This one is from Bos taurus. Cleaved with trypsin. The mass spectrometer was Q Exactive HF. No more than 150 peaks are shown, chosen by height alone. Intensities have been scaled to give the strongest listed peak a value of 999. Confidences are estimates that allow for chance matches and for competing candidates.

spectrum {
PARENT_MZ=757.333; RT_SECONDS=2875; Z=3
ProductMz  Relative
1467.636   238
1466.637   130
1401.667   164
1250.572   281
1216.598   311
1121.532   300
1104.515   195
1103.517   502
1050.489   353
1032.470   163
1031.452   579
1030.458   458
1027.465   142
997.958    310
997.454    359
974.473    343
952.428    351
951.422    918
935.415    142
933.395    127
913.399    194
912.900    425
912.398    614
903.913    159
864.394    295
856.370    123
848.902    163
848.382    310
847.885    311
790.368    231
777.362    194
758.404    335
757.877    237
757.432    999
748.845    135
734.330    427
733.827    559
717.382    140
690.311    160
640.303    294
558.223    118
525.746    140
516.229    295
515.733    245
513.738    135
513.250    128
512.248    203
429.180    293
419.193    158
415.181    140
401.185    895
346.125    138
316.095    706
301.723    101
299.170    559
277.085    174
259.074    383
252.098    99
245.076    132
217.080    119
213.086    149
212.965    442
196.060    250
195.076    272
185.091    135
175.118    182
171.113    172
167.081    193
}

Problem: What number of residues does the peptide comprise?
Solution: 20 residues in total.

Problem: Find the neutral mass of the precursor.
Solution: M = (m/z − 1.00728) × 3 = 2268.977 Da.

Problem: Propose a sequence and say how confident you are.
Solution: EM[+15.9949]GIEDISEEAVSSHQSYSR
Estimated probability: 0.99
Close rivals: none close

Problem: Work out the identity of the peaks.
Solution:
- 951.422: y8+
- 316.095: b3-H2O+
- 912.398: y16++
- 733.827: y13++
- 1103.517: y10-H2O+
- 734.330: y13++ isotope
- 912.900: y16++ isotope
- 259.074: b2-H2O+
- 997.454: y18++
- 1050.489: y9+
- 952.428: y8+ isotope
- 847.885: y15++
- 848.382: y15++ isotope
- 997.958: y18++ isotope
- 1121.532: y10+
- 864.394: y7+
- 640.303: y5+
- 429.180: b4-H2O+
- 1250.572: y11+
- 790.368: y14++
- 512.248: y4+
- 1104.515: y10-H2O+ isotope
- 913.399: y16++ 2nd isotope
- 777.362: y6+
- 175.118: y1+
- 277.085: b2+
- 171.113: int(GI)
- 1032.470: y9-H2O+
- 690.311: y12++
- 213.086: b2-CH4SO+
- 525.746: y9++
- 415.181: int(GIED)
- 346.125: int(SEE)
- 245.076: int(ED)
- 1466.637: y13+
- 513.250: y4+ isotope
- 217.080: int(SE)
- 558.223: b5-H2O+

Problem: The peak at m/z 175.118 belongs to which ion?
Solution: At m/z 175.118 the ion is y1+, which denotes the last residue (R), charge 1+.

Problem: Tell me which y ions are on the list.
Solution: y1, y4, y5, y6, y7, y8, y9, y10, y11, y12, y13, y14, y15, y16 and y18.

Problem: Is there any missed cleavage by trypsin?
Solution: No.

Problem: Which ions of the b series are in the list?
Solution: b2.